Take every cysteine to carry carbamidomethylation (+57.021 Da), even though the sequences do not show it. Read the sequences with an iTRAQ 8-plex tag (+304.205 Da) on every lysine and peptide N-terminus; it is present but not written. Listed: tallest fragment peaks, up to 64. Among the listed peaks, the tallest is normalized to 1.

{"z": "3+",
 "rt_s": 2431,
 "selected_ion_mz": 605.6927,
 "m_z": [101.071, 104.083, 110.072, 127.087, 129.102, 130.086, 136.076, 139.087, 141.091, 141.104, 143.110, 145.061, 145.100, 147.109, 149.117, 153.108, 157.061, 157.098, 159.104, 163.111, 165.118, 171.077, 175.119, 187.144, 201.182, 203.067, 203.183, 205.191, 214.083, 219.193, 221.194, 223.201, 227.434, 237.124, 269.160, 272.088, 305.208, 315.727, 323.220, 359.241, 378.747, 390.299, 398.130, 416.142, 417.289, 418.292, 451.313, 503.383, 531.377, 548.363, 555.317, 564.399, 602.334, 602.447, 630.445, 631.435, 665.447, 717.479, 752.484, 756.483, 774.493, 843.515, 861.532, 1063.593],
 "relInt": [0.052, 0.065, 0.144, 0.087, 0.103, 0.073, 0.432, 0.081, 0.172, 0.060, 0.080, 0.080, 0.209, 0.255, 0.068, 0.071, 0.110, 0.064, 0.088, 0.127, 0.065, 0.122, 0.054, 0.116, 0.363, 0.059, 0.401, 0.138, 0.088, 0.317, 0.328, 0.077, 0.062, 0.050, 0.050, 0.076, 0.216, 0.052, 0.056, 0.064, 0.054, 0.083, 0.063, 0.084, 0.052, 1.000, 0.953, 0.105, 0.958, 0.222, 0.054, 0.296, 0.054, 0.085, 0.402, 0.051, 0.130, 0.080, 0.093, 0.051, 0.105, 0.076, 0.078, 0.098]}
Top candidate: LLVSGSSDSTLK (prob. 0.99)
Modified residues: only the fixed ones
Molecular formula: C65[13C]14H139N19[15N]2O26
Intensity explained: 48%
Bonds covered: 10 of 11
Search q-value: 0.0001
Precursor neutral mass: 1814.056 Da
Residues whose order the peaks leave open: S7-D8
Fragment annotation: 418.292 [b1], 531.377 [b2], 451.313 [y1], 630.445 [b3], 564.399 [y2], 305.208 [whole tag], 665.447 [y3], 774.493 [b5], 503.383 [a2], 1063.593 [b8], 752.484 [y4], 602.447 [a3], 390.299 [a1], 717.479 [b4], 145.061 [int SG], 861.532 [b6], 843.515 [b6-H2O], 203.067 [int SD], 756.483 [b5-H2O]

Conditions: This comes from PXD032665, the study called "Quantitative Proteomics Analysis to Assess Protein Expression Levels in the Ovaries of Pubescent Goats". Source species: Capra hircus. Sample conditions: strain: Anhui white goat; material: ovary; itraq mix: prepubertal and pubertal ovaries. The protease used was trypsin. MS instrument: Q Exactive HF.